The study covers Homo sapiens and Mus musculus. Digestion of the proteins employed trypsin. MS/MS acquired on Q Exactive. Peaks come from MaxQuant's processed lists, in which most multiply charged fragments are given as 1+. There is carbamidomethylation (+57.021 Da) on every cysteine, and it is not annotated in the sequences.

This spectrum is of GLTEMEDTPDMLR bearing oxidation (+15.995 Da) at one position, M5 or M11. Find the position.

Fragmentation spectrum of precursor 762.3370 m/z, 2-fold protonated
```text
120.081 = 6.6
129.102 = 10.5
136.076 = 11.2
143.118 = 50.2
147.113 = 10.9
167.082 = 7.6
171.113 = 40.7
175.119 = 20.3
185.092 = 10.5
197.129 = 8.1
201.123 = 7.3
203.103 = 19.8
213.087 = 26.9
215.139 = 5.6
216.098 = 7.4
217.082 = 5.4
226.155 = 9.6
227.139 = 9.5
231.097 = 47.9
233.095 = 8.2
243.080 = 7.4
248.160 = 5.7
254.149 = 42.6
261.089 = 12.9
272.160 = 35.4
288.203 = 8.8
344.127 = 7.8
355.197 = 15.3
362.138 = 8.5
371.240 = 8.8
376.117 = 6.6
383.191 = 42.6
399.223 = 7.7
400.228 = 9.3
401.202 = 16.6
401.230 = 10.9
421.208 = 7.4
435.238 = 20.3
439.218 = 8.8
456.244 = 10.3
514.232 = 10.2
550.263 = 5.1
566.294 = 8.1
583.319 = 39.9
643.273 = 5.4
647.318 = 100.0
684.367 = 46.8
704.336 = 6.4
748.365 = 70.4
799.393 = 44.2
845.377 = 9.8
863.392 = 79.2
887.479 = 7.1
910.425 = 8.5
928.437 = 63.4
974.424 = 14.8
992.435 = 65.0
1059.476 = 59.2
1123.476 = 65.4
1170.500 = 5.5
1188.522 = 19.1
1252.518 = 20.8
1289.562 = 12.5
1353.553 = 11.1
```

site: M11 | peptide: GLTEMEDTPDM(ox)LR. For y(5) at 647.318, y(6) at 748.365 and y(7) at 863.392, M11 gives a match and placement on M5 gives none.

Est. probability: 0.99
Annotated peaks:
* 143.118 = a(2)
* 171.113 = b(2)
* 175.119 = y(1)
* 185.092 = internal PD-CO
* 197.129 = internal LT-H2O
* 203.103 = internal TE-CO
* 213.087 = internal PD
* 215.139 = internal LT
* 217.082 = internal DT
* 231.097 = internal TE
* 233.095 = internal EM-CO
* 243.080 = internal EM-H2O
* 254.149 = b(3)-H2O
* 261.089 = internal EM
* 272.160 = b(3)
* 288.203 = y(2)
* 344.127 = internal TEM-H2O
* 362.138 = internal TEM
* 371.240 = y(3)-CH4SO
* 376.117 = internal MED
* 383.191 = b(4)-H2O
* 401.202 = b(4)
* 435.238 = y(3)
* 514.232 = b(5)-H2O
* 550.263 = y(4)
* 583.319 = y(5)-CH4SO
* 643.273 = b(6)-H2O
* 647.318 = y(5)
* 684.367 = y(6)-CH4SO
* 748.365 = y(6)
* 799.393 = y(7)-CH4SO
* 845.377 = y(7)-H2O
* 863.392 = y(7)
* 928.437 = y(8)-CH4SO
* 992.435 = y(8)
* 1059.476 = y(9)-CH4SO
* 1123.476 = y(9)
* 1188.522 = y(10)-CH4SO
* 1252.518 = y(10)
* 1289.562 = y(11)-CH4SO
* 1353.553 = y(11)